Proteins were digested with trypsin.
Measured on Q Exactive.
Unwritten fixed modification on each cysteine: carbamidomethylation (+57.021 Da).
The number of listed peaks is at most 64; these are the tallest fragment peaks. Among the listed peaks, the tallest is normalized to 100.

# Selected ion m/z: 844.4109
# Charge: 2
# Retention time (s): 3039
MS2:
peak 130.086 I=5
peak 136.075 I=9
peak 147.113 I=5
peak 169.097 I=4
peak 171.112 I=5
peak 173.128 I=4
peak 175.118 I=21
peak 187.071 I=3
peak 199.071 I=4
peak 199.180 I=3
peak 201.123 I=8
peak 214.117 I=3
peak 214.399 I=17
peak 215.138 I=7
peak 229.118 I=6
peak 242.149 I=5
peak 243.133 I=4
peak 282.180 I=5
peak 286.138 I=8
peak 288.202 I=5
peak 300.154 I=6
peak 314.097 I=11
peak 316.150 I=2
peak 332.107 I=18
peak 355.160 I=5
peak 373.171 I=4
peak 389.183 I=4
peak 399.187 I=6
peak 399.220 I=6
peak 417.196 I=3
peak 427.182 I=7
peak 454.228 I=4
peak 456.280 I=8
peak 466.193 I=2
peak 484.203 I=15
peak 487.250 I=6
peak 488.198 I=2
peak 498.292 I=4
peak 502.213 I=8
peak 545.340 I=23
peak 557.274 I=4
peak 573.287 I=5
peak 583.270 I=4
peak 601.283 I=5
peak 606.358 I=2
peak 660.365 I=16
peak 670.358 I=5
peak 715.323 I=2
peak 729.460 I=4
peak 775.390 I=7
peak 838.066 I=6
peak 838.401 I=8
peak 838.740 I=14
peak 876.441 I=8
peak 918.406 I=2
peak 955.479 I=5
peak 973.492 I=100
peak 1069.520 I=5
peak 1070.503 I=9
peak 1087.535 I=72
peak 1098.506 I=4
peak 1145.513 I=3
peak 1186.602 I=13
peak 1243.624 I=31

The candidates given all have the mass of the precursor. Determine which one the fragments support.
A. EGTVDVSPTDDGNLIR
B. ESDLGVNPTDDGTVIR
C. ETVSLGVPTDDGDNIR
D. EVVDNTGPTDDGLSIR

Answer B: ESDLGVNPTDDGTVIR. b and y ions matched to peaks: 7 for A, 15 for B, 3 for C and 10 for D.

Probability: 99%
Fragment ions:
ion	m/z
y1	175.118
y2	288.202
y5	545.340
y6	660.365
y7	775.390
y8	876.441
y9	973.492
y9++	487.250
y10	1087.535
y11	1186.602
y12	1243.624
b3	332.107
b5	502.213
b6	601.283
b7	715.323
y9-H2O	955.479
y10-H2O	1069.520
y10-NH3	1070.503
b2-H2O	199.071
b3-H2O	314.097
b4-H2O	427.182
b5-H2O	484.203
b6-H2O	583.270
a6	573.287
int(LG)	171.112
int(TV-CO)	173.128
int(TV)	201.123
int(VN)	214.117
int(DL)	229.118
int(DLG)	286.138
int(SDL)	316.150
int(SDLG)	373.171